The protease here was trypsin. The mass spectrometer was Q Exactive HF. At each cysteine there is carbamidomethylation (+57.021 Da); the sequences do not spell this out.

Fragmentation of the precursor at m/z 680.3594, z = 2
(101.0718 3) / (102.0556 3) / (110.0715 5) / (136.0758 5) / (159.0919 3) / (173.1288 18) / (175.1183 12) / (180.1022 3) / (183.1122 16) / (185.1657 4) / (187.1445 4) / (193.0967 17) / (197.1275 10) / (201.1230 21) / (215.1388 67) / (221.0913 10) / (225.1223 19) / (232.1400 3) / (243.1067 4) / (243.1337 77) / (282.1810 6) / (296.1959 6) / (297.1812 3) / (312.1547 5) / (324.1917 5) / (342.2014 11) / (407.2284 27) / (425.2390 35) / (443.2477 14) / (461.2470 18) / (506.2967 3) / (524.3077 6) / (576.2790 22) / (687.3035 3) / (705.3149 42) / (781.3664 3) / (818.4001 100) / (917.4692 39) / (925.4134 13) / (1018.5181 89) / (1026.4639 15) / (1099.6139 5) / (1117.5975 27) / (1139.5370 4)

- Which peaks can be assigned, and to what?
  * 175.1183 = y1 +R
* 232.1400 = y2 +G
* 461.2470 = y4 +QT
* 576.2790 = y5 +D
* 705.3149 = y6 +E
* 818.4001 = y7 +I
* 917.4692 = y8 +V
* 1018.5181 = y9 +T
* 243.1337 = b2 +EL
* 342.2014 = b3 +V
* 443.2477 = b4 +T
* 687.3035 = y6-H2O
* 225.1223 = b2-H2O
* 324.1917 = b3-H2O
* 425.2390 = b4-H2O
* 524.3077 = b5-H2O
* 102.0556 = a1
* 215.1388 = a2
* 173.1288 = internal-VT-CO
* 183.1122 = internal-VT-H2O
* 201.1230 = internal-VT
* 101.0718 = Q immonium

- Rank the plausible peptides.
  ELVTVIEDQTGR, probability 0.99